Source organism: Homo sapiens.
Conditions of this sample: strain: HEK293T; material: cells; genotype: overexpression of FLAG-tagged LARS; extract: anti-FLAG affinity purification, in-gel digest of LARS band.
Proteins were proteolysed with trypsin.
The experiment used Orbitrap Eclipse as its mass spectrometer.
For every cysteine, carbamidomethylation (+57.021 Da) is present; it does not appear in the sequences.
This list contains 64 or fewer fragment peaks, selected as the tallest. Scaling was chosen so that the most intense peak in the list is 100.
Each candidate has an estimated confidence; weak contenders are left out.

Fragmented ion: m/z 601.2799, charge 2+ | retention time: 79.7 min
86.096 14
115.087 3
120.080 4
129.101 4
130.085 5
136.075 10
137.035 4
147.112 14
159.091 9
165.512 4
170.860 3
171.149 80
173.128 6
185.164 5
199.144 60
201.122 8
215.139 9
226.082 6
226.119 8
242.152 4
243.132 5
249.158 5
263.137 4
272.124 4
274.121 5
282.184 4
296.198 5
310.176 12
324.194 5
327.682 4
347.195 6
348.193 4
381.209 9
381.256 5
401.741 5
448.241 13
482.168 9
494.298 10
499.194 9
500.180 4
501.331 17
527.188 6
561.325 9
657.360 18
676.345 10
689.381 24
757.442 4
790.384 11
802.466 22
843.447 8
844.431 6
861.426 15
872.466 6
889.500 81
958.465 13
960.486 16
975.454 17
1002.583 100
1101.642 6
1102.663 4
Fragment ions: 86.096 immonium L/I, 129.101 y1-H2O, 130.085 y1-NH3, 136.075 immonium Y, 147.112 y1, 159.091 immonium W, 226.082 b2-H2O, 310.176 y2, 381.209 y3, 494.298 y4, 527.188 b4-H2O, 657.360 y5, 843.447 y6, 958.465 y7
Assignment: ENDWYLAYK (99%)
Elemental formula: C57H76N12O17
Calculated mass: 1200.5451 Da
Precursor error: +0.1 ppm
Matched intensity: 18%
Backbone bonds with an ion: 7 of 8
Organism: Homo sapiens
Neutral mass: 1200.545 Da
Probably co-isolated: VVISLQLTAEK, 2+, precursor 600.86. Ions: 199.144 b2, 347.195 y3, 448.241 y4, 561.325 y5, 689.381 y6, 802.466 y7, 889.500 y8, 1002.583 y9